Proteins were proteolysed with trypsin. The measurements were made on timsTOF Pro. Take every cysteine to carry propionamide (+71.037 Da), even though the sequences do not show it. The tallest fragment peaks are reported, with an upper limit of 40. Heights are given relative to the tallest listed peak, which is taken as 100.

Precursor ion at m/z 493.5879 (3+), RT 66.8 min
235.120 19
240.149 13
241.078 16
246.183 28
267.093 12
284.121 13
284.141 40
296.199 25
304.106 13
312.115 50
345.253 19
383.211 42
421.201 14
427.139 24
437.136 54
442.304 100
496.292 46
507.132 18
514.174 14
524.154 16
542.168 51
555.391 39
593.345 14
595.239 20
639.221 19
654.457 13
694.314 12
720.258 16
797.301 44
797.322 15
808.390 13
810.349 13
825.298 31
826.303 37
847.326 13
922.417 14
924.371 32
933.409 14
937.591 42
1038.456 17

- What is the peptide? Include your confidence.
  DDCHPWVLPVVK (0.99)

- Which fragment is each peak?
  246.183: y2 | 345.253: y3 | 442.304: y4 | 555.391: y5 | 654.457: y6 | 937.591: y8 | 542.168: b4 | 639.221: b5 | 825.298: b6 | 924.371: b7 | 524.154: b4-H2O | 514.174: a4 | 797.301: a6 | 296.199: int PVV | 383.211: int PWV | 421.201: int HPW | 427.139: int DCH | 496.292: int PWVL | 593.345: int PWVLP

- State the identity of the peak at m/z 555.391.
  m/z 555.391 is assigned as y5, that is, the last 5 residues (LPVVK), charge 1+.

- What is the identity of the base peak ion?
  Ion y4 is the peak at m/z 442.304: the last 4 residues (PVVK), charge 1+.

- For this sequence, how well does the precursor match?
  The theoretical value, m/z 493.5869, yields a relative error of +2.1 ppm.